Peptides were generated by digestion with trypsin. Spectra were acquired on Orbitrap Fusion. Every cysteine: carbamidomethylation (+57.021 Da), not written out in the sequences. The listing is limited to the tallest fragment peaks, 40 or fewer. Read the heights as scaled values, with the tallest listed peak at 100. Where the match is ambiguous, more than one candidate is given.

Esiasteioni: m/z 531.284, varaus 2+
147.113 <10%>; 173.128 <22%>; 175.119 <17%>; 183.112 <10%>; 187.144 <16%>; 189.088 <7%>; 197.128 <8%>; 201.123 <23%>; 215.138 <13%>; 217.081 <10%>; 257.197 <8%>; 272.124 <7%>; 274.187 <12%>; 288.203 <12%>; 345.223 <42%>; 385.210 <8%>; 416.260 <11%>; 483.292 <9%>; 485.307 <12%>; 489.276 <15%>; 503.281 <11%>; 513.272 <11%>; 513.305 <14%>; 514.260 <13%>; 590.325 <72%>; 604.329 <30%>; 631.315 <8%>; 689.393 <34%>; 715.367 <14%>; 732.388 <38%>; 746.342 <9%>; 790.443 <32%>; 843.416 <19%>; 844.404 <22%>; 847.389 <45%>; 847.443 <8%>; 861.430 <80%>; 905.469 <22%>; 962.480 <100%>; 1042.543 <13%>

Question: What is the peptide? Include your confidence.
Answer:
  VGDTVTSQVR: 0.99

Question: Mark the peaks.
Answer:
m/z 175.12: y1
m/z 272.12: b3
m/z 274.19: y2
m/z 489.28: y4
m/z 590.33: y5
m/z 689.39: y6
m/z 790.44: y7
m/z 905.47: y8
m/z 962.48: y9